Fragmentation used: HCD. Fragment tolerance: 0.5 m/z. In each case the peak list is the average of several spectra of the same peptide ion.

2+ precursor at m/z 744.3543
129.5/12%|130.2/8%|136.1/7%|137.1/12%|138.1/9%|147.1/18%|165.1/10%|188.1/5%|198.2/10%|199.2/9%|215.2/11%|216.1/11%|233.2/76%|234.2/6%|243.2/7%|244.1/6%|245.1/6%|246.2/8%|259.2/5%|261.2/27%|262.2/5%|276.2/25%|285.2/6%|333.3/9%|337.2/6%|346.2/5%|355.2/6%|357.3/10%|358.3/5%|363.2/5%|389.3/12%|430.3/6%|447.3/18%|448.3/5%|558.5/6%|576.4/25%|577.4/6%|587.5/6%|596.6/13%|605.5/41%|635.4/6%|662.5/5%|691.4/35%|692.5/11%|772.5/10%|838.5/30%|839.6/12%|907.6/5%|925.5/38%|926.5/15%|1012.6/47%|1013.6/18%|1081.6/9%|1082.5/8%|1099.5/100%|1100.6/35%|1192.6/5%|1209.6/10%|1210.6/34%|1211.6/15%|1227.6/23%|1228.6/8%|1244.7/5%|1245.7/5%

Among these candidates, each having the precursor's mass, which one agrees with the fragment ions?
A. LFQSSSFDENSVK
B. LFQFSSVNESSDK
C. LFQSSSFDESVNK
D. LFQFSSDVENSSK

Pick A, LFQSSSFDENSVK.

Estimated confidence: very strong
Ions assigned: [(147.1, "y1"), (233.2, "a2"), (243.2, "b2-18"), (246.2, "y2"), (261.2, "b2"), (333.3, "y3"), (346.2, "y6(2+)"), (389.3, "b3"), (430.3, "y4-17"), (447.3, "y4"), (558.5, "y5-18"), (576.4, "y5"), (577.4, "y5 iso1"), (605.5, "y11-18(2+)"), (691.4, "y6"), (692.5, "y6 iso1"), (838.5, "y7"), (839.6, "y7 iso1"), (907.6, "y8-18"), (925.5, "y8"), (926.5, "y8 iso1"), (1012.6, "y9"), (1013.6, "y9 iso1"), (1081.6, "y10-18"), (1099.5, "y10"), (1100.6, "y10 iso1"), (1209.6, "y11-18"), (1210.6, "y11-17"), (1211.6, "y11-17 iso1"), (1227.6, "y11"), (1228.6, "y11 iso1")]